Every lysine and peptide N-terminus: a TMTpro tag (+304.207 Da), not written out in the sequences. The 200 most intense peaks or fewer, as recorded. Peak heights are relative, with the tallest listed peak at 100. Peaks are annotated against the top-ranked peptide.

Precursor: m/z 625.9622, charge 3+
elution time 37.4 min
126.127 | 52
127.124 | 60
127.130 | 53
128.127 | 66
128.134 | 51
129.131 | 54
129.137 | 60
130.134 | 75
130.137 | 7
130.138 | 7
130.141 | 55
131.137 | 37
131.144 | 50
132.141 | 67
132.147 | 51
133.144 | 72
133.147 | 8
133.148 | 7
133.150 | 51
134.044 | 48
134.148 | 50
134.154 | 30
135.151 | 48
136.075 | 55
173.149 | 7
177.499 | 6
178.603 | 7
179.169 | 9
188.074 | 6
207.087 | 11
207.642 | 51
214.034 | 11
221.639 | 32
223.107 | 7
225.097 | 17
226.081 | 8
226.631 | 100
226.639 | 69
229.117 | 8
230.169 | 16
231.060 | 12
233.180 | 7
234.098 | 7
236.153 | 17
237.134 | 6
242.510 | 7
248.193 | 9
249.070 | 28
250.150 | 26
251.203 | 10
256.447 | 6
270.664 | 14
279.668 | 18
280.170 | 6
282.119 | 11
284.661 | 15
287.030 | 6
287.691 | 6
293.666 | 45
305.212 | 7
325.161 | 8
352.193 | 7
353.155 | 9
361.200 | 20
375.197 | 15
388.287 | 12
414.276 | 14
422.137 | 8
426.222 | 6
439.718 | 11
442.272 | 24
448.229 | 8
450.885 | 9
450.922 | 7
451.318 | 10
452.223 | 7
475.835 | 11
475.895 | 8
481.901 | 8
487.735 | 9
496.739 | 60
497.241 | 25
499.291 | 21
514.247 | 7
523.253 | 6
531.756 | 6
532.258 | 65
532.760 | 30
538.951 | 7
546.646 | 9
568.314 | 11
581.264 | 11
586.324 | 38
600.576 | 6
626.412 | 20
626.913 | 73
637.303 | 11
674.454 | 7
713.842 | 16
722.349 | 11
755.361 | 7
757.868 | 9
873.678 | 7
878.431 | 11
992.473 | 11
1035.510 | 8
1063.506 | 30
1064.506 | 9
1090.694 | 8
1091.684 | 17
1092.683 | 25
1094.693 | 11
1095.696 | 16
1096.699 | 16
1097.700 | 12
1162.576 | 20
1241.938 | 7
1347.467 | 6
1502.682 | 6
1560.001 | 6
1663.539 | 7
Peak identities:
* 249.07 = y2
* 442.27 = b1
* 221.64 = b1++
* 499.29 = b2
* 250.15 = b2++
* 586.32 = b3
* 293.67 = b3++
* 375.20 = b4++
* 878.43 = b5
* 439.72 = b5++
* 992.47 = b6
* 496.74 = b6++
* 1063.51 = b7
* 532.26 = b7++
* 1162.58 = b8
* 722.35 = b11++
* 757.87 = b12++
* 231.06 = y2-H2O
* 568.31 = b3-H2O
* 284.66 = b3-H2O++
* 487.74 = b6-H2O++
* 523.25 = b7-H2O++
* 414.28 = a1
* 1035.51 = a7
* 207.09 = HS-H2O internal
* 225.10 = HS internal
* 229.12 = LD internal
* 237.13 = VH internal
* 282.12 = HSG internal
* 353.16 = HSGA internal
* 136.08 = imm. Y
* 305.21 = intact tag
* 126.13 = reporter ion
* 127.12 = reporter ion
* 127.13 = reporter ion
* 128.13 = reporter ion
* 128.13 = reporter ion
* 129.13 = reporter ion
* 129.14 = reporter ion
* 130.13 = reporter ion
* 130.14 = reporter ion
* 130.14 = reporter ion
* 130.14 = reporter ion
* 131.14 = reporter ion
* 131.14 = reporter ion
* 132.14 = reporter ion
* 132.15 = reporter ion
* 133.14 = reporter ion
* 133.15 = reporter ion
* 133.15 = reporter ion
* 133.15 = reporter ion
* 134.15 = reporter ion
* 134.15 = reporter ion
* 135.15 = reporter ion
* 497.24 = b6++ isotope
* 532.76 = b7++ isotope
* 1064.51 = b7 isotope
Candidates:
1. HGSYENAVHSGALDD (confident)
Error: -3.8 ppm; Bonds covered: 11 of 14; Protein match: T-complex protein 1 subunit alpha (Tcp1, P11983); Protein positions: 542-556; Order taken from the database: H9-G11

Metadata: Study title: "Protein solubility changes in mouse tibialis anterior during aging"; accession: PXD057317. organism=Mus musculus. Recorded for this sample: material: tibialis anterior muscle; fraction: 30. For digestion, trypsin was used. Acquisition details: instrument Orbitrap Exploris 480, fragmentation HCD.